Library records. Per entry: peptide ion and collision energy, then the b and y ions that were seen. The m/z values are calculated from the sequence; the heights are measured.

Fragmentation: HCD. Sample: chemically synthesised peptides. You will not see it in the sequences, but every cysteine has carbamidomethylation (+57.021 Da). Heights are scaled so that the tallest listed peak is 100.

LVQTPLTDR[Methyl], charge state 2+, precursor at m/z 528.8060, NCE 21
189.135 (3) "y1" / 213.160 (51) "b2" / 304.162 (3) "y2" / 308.177 (15) "y5^2" / 341.218 (40) "b3"
405.209 (13) "y3" / 422.730 (100) "y7^2" / 442.266 (36) "b4" / 472.264 (12) "y8^2" / 518.293 (2) "y4"
615.346 (93) "y5" / 716.394 (61) "y6" / 844.452 (65) "y7" / 943.521 (2) "y8"

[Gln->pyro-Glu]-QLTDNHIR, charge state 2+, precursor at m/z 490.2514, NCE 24
175.119 (67) "y1" / 225.123 (9) "b2" / 270.156 (45) "y4^2" / 288.203 (55) "y2" / 326.171 (19) "b3"
327.670 (27) "y5^2" / 378.193 (100) "y6^2" / 425.262 (40) "y3" / 434.735 (5) "y7^2" / 441.198 (10) "b4"
539.305 (37) "y4" / 555.241 (4) "b5" / 654.332 (26) "y5" / 692.300 (29) "b6" / 755.379 (12) "y6"
805.384 (20) "b7"

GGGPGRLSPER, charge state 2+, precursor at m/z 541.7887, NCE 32
115.050 (3) "b2" / 172.072 (3) "b3" / 175.119 (100) "y1" / 269.124 (4) "b4" / 326.146 (3) "b5"
341.685 (4) "b8^2" / 379.219 (2) "y6^2" / 390.212 (4) "b9^2" / 401.214 (16) "y3" / 454.733 (5) "b10^2"
456.257 (6) "y8^2" / 482.247 (12) "b6" / 484.767 (6) "y9^2" / 488.246 (22) "y4" / 513.278 (3) "y10^2"
595.331 (9) "b7" / 601.330 (38) "y5" / 682.363 (34) "b8" / 908.458 (77) "b10"

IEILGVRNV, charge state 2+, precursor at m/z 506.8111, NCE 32
118.086 (1) "y1" / 232.129 (1) "y2" / 243.134 (100) "b2" / 329.206 (2) "y6^2" / 356.218 (17) "b3"
388.230 (7) "y3" / 487.299 (7) "y4" / 544.320 (92) "y5" / 657.404 (85) "y6" / 770.488 (93) "y7"
781.493 (1) "b7" / 899.531 (30) "y8"

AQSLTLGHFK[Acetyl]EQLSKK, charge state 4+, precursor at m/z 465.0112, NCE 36
147.113 (52) "y1" / 200.103 (68) "b2" / 275.208 (40) "y2" / 287.135 (14) "b3" / 362.240 (67) "y3"
475.324 (38) "y4" / 525.303 (13) "y8^2" / 593.833 (55) "y9^2" / 603.382 (17) "y5" / 622.343 (100) "y10^2"
678.885 (41) "y11^2" / 729.409 (80) "y12^2" / 732.425 (25) "y6" / 785.951 (5) "y13^2" / 902.531 (48) "y7"
1049.599 (82) "y8" / 1243.679 (19) "y10"

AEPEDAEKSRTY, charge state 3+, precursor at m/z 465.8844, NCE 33
182.081 (8) "y1" / 201.087 (26) "b2" / 283.129 (2) "y2" / 327.682 (2) "y5^2" / 392.203 (1) "y6^2"
427.722 (10) "y7^2" / 439.230 (5) "y3" / 485.235 (18) "y8^2" / 526.262 (30) "y4" / 542.209 (5) "b5"
549.757 (25) "y9^2" / 598.283 (100) "y10^2" / 654.357 (21) "y5" / 783.400 (15) "y6" / 854.437 (18) "y7"
969.464 (33) "y8" / 1098.506 (14) "y9"

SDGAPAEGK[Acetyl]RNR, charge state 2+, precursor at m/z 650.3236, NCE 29
175.119 (3) "y1" / 260.088 (7) "b3" / 331.125 (3) "b4" / 485.265 (8) "y8^2" / 520.783 (2) "y9^2"
549.294 (100) "y10^2" / 672.390 (3) "y5" / 969.522 (2) "y8" / 1125.528 (2) "b11"

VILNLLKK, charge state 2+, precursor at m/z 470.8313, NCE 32
147.113 (7) "y1" / 213.160 (29) "b2" / 275.208 (14) "y2" / 326.244 (2) "b3" / 364.755 (7) "y6^2"
388.292 (7) "y3" / 421.297 (12) "y7^2" / 440.287 (3) "b4" / 501.376 (6) "y4" / 553.371 (2) "b5"
615.419 (22) "y5" / 728.503 (100) "y6" / 841.587 (17) "y7"